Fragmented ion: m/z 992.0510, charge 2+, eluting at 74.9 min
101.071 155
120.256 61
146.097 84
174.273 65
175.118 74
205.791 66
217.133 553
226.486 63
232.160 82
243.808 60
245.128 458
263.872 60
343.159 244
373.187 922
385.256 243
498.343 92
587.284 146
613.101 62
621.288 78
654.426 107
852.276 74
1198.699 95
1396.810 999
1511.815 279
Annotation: 175.118 -> y1 +R | 385.256 -> y3 +PL | 498.343 -> y4 +L | 654.426 -> y6 +GV | 1198.699 -> y12 | 1396.810 -> y14 +PT | 1511.815 -> y15 +D | 245.128 -> b2 +(+26)-AF | 373.187 -> b3 +Q | 587.284 -> b5 +VD | 217.133 -> a2 | 343.159 -> internal QVD | 101.071 -> Imm-Q
Rank 1: (+26)-AFQVDPTSGSVTLGVLPLR
Probability: 85%
Modified residues: an acetaldehyde adduct on the N-terminus; Theoretical neutral mass: 1982.0837 Da; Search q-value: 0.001; Protein: Cadherin-16 (CDH16, O75309); Organism: Homo sapiens; Precursor neutral mass: 1982.087 Da; Order taken from the database: A1-F2, P6-T7, S8-L13, G14-V15, P17-L18

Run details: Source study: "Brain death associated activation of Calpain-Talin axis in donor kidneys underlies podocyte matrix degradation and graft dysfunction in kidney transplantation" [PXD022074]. This one is from Homo sapiens. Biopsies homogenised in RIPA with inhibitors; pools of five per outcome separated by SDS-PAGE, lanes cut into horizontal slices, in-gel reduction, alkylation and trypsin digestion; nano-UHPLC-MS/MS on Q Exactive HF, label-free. Sample conditions: run type: fraction series; material: kidney cortex biopsy, pooled; fraction: gel slice 08. Proteins were proteolysed with trypsin. These spectra were measured on Q Exactive HF.